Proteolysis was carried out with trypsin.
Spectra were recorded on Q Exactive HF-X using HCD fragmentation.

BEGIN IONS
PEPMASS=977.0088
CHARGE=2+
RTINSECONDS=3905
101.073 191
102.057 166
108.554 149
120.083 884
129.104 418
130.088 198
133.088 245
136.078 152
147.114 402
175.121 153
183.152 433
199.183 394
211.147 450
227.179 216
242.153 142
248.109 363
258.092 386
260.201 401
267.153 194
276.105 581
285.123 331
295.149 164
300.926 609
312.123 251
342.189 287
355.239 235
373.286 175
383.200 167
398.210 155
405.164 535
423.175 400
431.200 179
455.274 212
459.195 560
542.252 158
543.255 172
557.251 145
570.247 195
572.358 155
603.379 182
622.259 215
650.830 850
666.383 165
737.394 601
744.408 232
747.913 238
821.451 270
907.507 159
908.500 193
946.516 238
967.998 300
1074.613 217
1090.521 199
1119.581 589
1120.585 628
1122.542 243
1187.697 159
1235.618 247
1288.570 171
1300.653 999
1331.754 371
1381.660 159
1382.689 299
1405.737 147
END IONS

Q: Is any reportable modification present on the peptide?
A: Reportable modification: yes; cyclisation to pyroglutamate on the N-terminus.

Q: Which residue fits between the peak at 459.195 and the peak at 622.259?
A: Observed 163.064, residue mass 163.063, matched to tyrosine (Y).

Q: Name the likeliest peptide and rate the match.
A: (pyro)-QAEFYGSLKDVETELLK - 99%

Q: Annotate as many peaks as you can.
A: 101.073 = Q immonium, 102.057 = E immonium, 120.083 = F immonium, 129.104 = y1-H2O, 130.088 = y1-NH3, 136.078 = Y immonium, 147.114 = y1, 260.201 = y2, 312.123 = b3, 373.286 = y3, 431.200 = a4, 459.195 = b4, 603.379 = y5, 622.259 = b5, 666.383 = y12^2, 747.913 = y13^2, 821.451 = y14^2, 946.516 = y8, 967.998 = parent-H2O^2, 1074.613 = y9, 1122.542 = b10, 1187.697 = y10, 1331.754 = y12

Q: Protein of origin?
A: LytTR family DNA-binding domain-containing protein (MX635_11760, A0AAW8RC64, Carnobacterium divergens), residues 178 to 194 (not unique: other genes encoding it, 1).

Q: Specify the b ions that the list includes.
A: b3, b4, b5 and b10.

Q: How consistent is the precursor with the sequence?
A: Since the calculated m/z is 976.9962, the error works out to +12.9 ppm.

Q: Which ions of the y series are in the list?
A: y1, y2, y3, y5, y8, y9, y10, y12, y13 and y14.